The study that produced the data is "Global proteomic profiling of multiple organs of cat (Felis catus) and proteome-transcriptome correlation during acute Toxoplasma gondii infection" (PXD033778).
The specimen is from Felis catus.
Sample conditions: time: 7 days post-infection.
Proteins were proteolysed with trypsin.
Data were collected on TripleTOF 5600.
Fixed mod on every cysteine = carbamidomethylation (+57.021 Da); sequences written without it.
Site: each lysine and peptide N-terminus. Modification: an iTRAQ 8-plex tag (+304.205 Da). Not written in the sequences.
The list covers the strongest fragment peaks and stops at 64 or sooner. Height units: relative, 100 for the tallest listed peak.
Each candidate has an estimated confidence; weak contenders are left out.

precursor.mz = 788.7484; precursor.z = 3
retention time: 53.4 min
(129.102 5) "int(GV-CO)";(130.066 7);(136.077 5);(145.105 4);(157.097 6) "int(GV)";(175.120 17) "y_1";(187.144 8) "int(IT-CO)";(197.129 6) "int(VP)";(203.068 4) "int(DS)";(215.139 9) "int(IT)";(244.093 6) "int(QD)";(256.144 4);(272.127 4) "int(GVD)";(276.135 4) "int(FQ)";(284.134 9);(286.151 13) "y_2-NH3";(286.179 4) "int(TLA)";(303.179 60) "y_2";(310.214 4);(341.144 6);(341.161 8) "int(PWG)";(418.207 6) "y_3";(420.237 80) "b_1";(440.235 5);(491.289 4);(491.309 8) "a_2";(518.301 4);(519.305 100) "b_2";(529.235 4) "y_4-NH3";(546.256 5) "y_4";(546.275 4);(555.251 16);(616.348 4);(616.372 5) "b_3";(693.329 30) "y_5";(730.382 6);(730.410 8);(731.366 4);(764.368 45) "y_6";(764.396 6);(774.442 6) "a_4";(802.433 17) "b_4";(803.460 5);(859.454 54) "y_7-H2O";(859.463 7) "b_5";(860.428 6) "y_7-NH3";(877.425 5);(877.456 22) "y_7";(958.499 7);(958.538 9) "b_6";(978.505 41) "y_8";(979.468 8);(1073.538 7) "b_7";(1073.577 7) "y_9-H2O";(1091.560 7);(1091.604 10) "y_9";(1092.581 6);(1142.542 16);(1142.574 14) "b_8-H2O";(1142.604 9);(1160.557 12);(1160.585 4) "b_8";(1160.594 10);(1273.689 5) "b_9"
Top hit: DVPWGVDSLITLAFQDQR [0.99]
Modified residues: only the fixed ones; Precursor mass error: -8.2 ppm; Backbone bonds with an ion: 17 of 17; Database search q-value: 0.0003; From protein: Fascin (FSCN1, A0ABI7WIB7); Stretches of unproven order: none